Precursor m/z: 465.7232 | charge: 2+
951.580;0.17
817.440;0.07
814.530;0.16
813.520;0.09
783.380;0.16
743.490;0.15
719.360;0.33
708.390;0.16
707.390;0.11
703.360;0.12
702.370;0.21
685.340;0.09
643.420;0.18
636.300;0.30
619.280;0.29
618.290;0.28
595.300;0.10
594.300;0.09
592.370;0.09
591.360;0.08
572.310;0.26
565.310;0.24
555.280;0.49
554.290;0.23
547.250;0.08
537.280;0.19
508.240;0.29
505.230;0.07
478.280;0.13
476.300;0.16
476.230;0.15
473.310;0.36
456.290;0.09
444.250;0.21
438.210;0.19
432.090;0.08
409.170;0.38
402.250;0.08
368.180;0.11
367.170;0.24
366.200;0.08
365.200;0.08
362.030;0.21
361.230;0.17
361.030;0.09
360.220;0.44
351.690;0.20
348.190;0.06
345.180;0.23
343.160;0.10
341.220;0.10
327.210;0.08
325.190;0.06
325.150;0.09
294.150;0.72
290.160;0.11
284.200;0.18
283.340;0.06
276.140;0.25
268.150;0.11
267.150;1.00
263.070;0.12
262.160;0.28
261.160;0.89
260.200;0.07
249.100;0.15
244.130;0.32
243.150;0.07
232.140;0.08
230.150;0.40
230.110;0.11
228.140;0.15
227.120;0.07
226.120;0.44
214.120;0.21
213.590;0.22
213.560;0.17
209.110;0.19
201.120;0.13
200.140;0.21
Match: FFQVDM(ox)K (confidence 99%)
PTMs: oxidation on M6; Chemical formula: C43H63N9O12S; Calculated monoisotopic mass: 929.4317 Da; Precursor error: +0.2 ppm; Intensity explained: 25%; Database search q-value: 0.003; Observed mass: 929.432 Da; Residues whose order the peaks leave open: M6-K7
Peak identities: {"y2": 294.150, "y3": 409.170, "y4": 508.240, "y5": 636.300, "y6": 783.380, "y2-CH4SO": 230.150, "y5-H2O": 618.290, "b5-H2O": 619.280, "a2": 267.150, "internal-QVD": 343.160}

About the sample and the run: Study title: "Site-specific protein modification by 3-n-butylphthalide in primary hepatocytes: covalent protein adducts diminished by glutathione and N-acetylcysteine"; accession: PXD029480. Sample species: Rattus norvegicus. Primary rat hepatocyte proteins digested and analysed by LC-MS/MS on a Q Exactive HF-X to identify 3-OH-NBP-modified Cys, Lys and Ser sites. The digestion used trypsin. The mass spectrometer used for acquisition was Q Exactive HF-X.